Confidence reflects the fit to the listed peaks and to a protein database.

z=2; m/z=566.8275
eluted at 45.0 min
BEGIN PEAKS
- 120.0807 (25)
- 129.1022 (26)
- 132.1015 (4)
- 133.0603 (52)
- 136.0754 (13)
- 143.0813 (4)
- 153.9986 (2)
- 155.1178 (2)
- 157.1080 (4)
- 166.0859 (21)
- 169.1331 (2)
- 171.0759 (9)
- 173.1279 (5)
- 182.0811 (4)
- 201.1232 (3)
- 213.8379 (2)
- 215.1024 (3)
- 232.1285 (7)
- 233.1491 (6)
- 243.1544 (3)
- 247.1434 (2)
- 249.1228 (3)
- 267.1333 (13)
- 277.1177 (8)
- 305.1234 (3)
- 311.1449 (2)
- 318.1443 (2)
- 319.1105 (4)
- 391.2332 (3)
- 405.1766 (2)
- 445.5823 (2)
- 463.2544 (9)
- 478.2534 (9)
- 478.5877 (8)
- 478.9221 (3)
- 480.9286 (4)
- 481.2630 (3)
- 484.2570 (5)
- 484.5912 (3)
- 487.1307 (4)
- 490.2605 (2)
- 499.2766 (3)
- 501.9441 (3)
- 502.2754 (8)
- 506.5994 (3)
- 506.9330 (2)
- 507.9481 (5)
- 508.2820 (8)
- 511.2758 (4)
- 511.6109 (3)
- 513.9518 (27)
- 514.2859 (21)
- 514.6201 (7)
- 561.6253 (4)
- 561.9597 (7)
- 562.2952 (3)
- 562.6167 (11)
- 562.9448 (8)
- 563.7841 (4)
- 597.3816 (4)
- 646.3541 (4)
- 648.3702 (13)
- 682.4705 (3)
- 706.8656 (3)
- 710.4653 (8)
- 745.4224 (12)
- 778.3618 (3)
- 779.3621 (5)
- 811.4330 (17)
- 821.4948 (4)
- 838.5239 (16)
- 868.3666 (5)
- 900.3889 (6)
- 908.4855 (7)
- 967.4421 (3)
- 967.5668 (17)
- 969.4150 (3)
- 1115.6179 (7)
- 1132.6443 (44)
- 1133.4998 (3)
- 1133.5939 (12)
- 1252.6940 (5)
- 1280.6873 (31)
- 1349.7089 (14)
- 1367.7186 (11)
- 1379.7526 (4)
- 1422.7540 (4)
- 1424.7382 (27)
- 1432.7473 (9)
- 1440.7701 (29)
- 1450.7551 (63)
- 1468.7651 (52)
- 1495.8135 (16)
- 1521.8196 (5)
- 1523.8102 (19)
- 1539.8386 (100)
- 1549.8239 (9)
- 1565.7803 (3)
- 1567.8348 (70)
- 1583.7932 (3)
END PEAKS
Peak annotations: y1 +F = 166.0859 | b5 = 597.3816 | b6 +L = 710.4653 | b7 +Q = 838.5239 | b8 +E = 967.5668 | y2-H2O = 277.1177 | y3-H2O = 405.1766 | b7-NH3 = 821.4948 | a6 = 682.4705 | precursor = 1132.6443 | imm. F = 120.0807
Peptide matches: {"KARQILQEF": "highly likely, 90%"}
Mods: none; Chemical formula: C51H85N15O14; Calculated monoisotopic mass: 1131.6400 Da; Precursor mass error: +0.4 ppm; Intensity explained: 14%; Cleavages seen: 4 of 8; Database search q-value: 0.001; Protein match: Zinc finger BED domain-containing protein 6 (ZBED6, P86452); Location: 621-629; Taxon: Homo sapiens; Neutral mass: 1131.640 Da; Residues the ladder does not order: K1-I5

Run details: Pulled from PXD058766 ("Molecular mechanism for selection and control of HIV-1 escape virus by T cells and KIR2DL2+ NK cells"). The study's record names Homo sapiens and Human immunodeficiency virus 1. The study examines how HLA-C*12:02-restricted CD8+ T cells select an HIV-1 Pol escape mutant (PolV472A) and how KIR2DL2+ NK cells recognise cells infected with it. HLA class I immunopeptidomes were profiled from CD4.221-C*12:02 cells infected with wild-type NL4-3 or the PolV472A mutant virus, each sample split into odd and even HPLC fraction pools. Experimental condition: strain: CD4.221-C*12:02; material: B lymphoblastoid cells; treatment: HIV-1 NL4-3 infection; genotype: virus wild type; time: 3 days post infection; extract: HLA class I peptides (W6/32 immunoprecipitation); fraction: odd fraction pool. The spectra come from peptides that were not subjected to protease digestion. Spectrometer: Q Exactive HF.